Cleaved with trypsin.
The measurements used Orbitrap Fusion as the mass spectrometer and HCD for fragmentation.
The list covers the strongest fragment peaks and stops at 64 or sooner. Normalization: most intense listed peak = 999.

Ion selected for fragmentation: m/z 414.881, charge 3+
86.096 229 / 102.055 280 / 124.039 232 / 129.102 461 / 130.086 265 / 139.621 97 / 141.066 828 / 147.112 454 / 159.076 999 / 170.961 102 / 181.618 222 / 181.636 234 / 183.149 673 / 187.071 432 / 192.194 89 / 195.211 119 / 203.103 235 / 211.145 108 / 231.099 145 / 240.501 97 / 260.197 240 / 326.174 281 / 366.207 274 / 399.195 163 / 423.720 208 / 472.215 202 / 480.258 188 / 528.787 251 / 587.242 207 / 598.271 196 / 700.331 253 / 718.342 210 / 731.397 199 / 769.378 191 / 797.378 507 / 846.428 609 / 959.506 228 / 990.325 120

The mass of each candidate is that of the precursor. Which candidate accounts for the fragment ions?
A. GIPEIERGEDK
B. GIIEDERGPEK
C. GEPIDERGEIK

C, peptide GEPIDERGEIK.

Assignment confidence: almost certain
Fragment assignments: y1 (147.112), y2 (260.197), y6 (731.397), y6²⁺ (366.207), y7 (846.428), y7²⁺ (423.720), y8 (959.506), y8²⁺ (480.258), y9²⁺ (528.787), b2 (187.071), b7 (797.378), b7²⁺ (399.195), y1-H2O (129.102), y1-NH3 (130.086), a2 (159.076), a7 (769.378), internal-PI-CO (183.149), internal-PI (211.145), internal-ERGE (472.215), immonium L/I (86.096), immonium E (102.055)